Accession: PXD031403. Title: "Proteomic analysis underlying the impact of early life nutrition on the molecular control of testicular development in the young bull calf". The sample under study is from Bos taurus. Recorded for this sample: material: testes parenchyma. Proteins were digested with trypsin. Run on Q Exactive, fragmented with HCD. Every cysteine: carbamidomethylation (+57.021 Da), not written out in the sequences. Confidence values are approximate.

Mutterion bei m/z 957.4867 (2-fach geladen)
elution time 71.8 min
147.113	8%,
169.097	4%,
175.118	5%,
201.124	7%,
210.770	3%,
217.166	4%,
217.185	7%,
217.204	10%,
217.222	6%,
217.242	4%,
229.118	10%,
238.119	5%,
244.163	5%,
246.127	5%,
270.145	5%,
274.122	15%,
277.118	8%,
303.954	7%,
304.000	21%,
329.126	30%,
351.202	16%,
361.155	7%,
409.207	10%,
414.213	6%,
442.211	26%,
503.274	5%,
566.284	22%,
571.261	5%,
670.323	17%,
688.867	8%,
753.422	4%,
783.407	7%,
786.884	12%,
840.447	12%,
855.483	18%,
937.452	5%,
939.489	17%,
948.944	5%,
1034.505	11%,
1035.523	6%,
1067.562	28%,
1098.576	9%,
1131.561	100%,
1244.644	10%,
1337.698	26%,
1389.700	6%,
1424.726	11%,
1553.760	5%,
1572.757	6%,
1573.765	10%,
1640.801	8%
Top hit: EVIPACLPPPNYM[+15.9949]VAAR
Chance of being right: 90%
Precursor error: +2.6 ppm | Source protein: Plasminogen (PLG, P06868) | Neutral mass: 1912.959 Da | Order taken from the database: E1-V2, P4-C6, P10-A16
Labelled peaks:
147.113	8% n/a,
169.097	4% n/a,
175.118	5% y1,
201.124	7% a2,
210.770	3% n/a,
217.166	4% n/a,
217.185	7% n/a,
217.204	10% n/a,
217.222	6% n/a,
217.242	4% n/a,
229.118	10% b2,
238.119	5% n/a,
244.163	5% n/a,
246.127	5% n/a,
270.145	5% n/a,
274.122	15% n/a,
277.118	8% n/a,
303.954	7% n/a,
304.000	21% n/a,
329.126	30% int(PAC),
351.202	16% n/a,
361.155	7% n/a,
409.207	10% n/a,
414.213	6% n/a,
442.211	26% int(IPAC),
503.274	5% n/a,
566.284	22% y10^2,
571.261	5% n/a,
670.323	17% b6,
688.867	8% n/a,
753.422	4% n/a,
783.407	7% b7,
786.884	12% y14^2,
840.447	12% n/a,
855.483	18% n/a,
937.452	5% y8,
939.489	17% n/a,
948.944	5% n/a,
1034.505	11% y9,
1035.523	6% n/a,
1067.562	28% y10-CH4SO,
1098.576	9% n/a,
1131.561	100% y10,
1244.644	10% y11,
1337.698	26% n/a,
1389.700	6% n/a,
1424.726	11% n/a,
1553.760	5% n/a,
1572.757	6% y14,
1573.765	10% y14 iso1,
1640.801	8% n/a